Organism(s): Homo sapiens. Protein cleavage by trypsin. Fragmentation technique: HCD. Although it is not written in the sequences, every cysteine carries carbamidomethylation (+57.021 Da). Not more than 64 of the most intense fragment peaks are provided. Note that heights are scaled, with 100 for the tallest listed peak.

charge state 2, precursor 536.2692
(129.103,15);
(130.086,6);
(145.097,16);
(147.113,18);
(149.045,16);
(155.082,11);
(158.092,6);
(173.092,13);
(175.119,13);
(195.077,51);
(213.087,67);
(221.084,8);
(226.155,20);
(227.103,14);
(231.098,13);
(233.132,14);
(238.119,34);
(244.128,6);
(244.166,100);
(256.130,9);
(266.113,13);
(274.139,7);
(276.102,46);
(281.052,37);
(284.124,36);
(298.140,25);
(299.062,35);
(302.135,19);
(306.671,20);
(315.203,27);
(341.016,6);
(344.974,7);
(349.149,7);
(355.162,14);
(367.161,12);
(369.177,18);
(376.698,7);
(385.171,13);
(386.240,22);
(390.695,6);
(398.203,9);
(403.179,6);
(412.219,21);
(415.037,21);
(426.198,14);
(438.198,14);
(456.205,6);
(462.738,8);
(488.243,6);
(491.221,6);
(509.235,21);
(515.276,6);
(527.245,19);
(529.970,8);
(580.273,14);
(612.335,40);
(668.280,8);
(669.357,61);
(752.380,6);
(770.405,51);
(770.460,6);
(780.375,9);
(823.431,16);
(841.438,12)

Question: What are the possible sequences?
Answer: (+42.01)-STATGPEAAPK
Confidence in the match: 99%

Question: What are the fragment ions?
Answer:
- y2, 244.166
- b2-H2O, 213.087
- y7, 669.357
- y8, 770.405
- y6, 612.335
- b3-H2O, 284.124
- int(TGP-H2O), 238.119
- y3, 315.203
- int(PEA), 298.140
- y4, 386.240
- y9-H2O++, 412.219
- y6++, 306.671
- y2-H2O, 226.155
- b3, 302.135
- y1, 147.113
- int(PEAA), 369.177
- y9-H2O, 823.431
- int(TA-CO), 145.097
- y1-H2O, 129.103
- int(PE), 227.103
- int(GPEA), 355.162
- b4-H2O, 385.171
- int(TA), 173.092
- b2, 231.098
- y9, 841.438
- int(GP), 155.082
- int(TGP), 256.130
- y8-H2O++, 376.698
- a3, 274.139
- y1-NH3, 130.086
- b4, 403.179

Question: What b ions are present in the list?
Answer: b2, b3 and b4.